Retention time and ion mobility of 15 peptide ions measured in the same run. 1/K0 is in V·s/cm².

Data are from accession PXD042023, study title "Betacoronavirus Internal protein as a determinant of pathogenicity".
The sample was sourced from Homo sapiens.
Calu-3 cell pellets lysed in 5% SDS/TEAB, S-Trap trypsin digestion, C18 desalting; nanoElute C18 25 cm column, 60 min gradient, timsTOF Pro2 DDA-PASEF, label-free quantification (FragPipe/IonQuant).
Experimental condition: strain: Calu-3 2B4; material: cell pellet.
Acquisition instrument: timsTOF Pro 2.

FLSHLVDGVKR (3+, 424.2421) RT 23.8 min; 1/K0 = 0.738
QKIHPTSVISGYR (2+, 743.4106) RT 18.5 min; 1/K0 = 0.992
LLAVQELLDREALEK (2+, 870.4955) RT 44.3 min; 1/K0 = 1.158
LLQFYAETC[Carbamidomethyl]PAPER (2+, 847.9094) RT 37.3 min; 1/K0 = 1.091
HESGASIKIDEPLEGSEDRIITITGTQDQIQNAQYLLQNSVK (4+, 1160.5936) RT 47.3 min; 1/K0 = 1.111
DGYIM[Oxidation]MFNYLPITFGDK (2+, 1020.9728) RT 55.1 min; 1/K0 = 1.184
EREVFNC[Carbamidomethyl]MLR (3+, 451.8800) RT 26.9 min; 1/K0 = 0.787
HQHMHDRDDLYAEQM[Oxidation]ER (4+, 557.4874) RT 11.0 min; 1/K0 = 0.812
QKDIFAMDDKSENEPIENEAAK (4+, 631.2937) RT 28.9 min; 1/K0 = 0.908
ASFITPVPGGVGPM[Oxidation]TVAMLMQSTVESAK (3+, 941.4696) RT 55.8 min; 1/K0 = 1.006
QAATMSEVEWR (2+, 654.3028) RT 28.7 min; 1/K0 = 0.946
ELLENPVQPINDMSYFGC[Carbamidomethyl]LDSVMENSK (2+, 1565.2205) RT 53.3 min; 1/K0 = 1.467
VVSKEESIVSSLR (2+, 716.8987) RT 25.9 min; 1/K0 = 0.997
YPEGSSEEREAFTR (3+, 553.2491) RT 18.9 min; 1/K0 = 0.807
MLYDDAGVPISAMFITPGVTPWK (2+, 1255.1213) RT 55.0 min; 1/K0 = 1.314